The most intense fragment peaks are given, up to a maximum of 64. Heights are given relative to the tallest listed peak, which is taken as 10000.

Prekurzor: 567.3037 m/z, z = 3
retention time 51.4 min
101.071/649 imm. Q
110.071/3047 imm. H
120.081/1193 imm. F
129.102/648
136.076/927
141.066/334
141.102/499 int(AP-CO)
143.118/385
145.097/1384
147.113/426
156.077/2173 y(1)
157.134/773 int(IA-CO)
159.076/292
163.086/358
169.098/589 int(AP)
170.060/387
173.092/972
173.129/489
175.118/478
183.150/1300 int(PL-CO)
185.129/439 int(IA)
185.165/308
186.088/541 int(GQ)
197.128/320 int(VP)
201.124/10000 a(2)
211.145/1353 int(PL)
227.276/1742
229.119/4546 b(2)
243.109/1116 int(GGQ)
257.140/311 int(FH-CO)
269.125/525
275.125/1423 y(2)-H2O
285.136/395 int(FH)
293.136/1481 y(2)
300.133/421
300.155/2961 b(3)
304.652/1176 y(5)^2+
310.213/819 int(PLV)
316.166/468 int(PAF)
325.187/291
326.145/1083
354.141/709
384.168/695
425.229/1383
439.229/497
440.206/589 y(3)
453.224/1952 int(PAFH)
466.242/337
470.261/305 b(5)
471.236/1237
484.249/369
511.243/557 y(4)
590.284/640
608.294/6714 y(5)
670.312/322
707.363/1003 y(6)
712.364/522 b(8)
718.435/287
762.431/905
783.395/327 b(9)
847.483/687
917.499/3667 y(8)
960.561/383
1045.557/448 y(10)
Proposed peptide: DIALGGQGAPLVPAFHH, near certain
Modifications: none | Explained intensity: 73% | Cleavage: one end was not made by the enzyme | Order not shown by the fragments: D1-I2, L4-G5, G6-Q7, P10-L11

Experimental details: Enzyme used for proteolysis: trypsin. The peptide ions were fragmented by HCD.